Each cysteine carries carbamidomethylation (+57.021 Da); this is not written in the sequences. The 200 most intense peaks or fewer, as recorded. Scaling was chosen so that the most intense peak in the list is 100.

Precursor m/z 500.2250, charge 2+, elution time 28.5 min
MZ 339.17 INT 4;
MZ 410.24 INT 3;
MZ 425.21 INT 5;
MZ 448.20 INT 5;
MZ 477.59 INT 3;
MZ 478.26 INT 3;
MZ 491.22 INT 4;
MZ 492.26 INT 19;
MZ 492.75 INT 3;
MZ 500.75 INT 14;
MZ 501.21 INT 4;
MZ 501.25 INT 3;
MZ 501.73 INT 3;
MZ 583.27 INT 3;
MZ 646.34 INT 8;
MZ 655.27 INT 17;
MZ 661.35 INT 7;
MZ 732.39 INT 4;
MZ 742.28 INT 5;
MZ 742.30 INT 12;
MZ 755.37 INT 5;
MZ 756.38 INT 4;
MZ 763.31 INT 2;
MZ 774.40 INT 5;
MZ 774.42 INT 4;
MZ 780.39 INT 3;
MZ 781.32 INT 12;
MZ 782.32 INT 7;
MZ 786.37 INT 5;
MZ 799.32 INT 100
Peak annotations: y3+ = 425.21 | precursor-H2O++ = 491.22 | y5+ = 655.27 | y6+ = 742.30 | y7-H2O+ = 781.32 | y7-H2O+ iso1 = 782.32 | y7+ = 799.32
ID: SLGSDDSYR 99%
Mods: none; Calculated mass: 998.4305 Da; Backbone bonds with an ion: 4 of 8; Precursor neutral mass: 998.435 Da; Order not shown by the fragments: S1-L2, S7-R9

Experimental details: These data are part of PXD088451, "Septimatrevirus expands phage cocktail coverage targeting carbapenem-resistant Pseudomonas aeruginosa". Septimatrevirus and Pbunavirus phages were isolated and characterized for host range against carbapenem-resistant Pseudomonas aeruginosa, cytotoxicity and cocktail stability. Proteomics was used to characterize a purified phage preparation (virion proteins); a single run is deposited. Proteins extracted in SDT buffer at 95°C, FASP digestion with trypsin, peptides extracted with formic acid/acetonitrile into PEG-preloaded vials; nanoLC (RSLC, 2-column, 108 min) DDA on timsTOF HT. Peptides were produced with trypsin as the protease. Analysis was carried out on timsTOF HT.